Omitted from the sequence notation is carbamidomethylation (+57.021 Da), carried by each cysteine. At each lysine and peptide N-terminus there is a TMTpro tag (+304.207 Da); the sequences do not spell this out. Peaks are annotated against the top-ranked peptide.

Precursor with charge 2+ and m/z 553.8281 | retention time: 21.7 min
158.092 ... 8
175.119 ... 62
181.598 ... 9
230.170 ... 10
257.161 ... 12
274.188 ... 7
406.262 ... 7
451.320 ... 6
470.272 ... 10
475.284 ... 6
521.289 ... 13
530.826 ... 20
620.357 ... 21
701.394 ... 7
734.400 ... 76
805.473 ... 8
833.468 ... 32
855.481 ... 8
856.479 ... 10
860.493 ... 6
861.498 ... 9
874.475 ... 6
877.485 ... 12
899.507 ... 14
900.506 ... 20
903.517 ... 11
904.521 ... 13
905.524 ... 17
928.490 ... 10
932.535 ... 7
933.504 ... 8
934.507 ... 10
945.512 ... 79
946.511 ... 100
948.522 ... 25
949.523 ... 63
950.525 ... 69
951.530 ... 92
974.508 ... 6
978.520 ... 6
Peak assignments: 175.12 y(1), 274.19 y(2), 701.39 y(6), 406.26 b(1), 521.29 b(2), 620.36 b(3), 734.40 b(4), 833.47 b(5), 932.54 b(6), 158.09 y(1)-NH3, 257.16 y(2)-NH3, 470.27 y(4)-NH3, 805.47 a(5)
Sequences that fit: {"TS[+27.9949]VNVVR": "90%"}
PTMs: formylation on S2 | Molecular formula: C41[13C]7H84N12[15N]2O15 | Calculated monoisotopic mass: 1105.6416 Da | Explained intensity: 29% | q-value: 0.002 | Protein match: Carbamoyl-phosphate synthase [ammonia], mitochondrial (Cps1, Q8C196) | Species: Mus musculus | Residues the ladder does not order: none

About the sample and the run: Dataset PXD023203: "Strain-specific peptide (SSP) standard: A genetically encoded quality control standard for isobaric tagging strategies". The material is from Mus musculus. The sample: material: liver; mixed channels: liver from 8 mouse strains (129S1/SvImJ, A/J, C57BL/6J, CAST/EiJ, NOD/ShiLtJ, NZO/HlLtJ, PWK/PhJ, WSB/EiJ). Enzymatic digestion was performed using trypsin. Instrument: Orbitrap Eclipse, HCD.